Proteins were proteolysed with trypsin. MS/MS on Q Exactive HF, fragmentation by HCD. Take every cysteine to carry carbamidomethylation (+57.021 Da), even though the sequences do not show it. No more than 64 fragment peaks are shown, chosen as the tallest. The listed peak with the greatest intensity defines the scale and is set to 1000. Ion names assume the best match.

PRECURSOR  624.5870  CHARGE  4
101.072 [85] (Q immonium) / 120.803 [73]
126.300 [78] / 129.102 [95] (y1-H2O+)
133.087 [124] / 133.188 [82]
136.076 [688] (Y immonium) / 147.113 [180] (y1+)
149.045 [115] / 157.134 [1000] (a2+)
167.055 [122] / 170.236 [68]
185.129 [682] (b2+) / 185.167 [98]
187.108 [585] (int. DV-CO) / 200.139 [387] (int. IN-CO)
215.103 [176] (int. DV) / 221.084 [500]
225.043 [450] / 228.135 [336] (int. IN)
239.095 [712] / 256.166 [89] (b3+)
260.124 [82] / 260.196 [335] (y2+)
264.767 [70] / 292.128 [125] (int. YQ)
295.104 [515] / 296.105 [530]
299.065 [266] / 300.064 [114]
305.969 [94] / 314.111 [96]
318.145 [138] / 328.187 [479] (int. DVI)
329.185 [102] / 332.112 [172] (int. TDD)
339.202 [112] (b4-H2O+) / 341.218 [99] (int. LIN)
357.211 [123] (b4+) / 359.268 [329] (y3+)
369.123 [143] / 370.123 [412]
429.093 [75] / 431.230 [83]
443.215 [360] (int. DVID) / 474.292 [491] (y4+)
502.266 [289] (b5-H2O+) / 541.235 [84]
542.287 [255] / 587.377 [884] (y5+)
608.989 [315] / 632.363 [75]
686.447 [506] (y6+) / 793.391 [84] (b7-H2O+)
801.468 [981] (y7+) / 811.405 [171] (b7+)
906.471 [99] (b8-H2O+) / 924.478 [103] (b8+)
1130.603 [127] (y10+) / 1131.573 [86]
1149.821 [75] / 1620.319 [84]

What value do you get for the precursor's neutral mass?
2494.319 Da; that is (m/z − 1.00728) times 4.

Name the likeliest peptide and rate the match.
1. ALATYYQLINLTDDVDVIDVLK, probability 99%

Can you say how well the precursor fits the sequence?
A theoretical m/z of 624.5874 puts the error at -0.7 ppm.

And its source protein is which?
Spore coat protein, manganese catalase (cotD, Q181Y5), residues 139 to 160.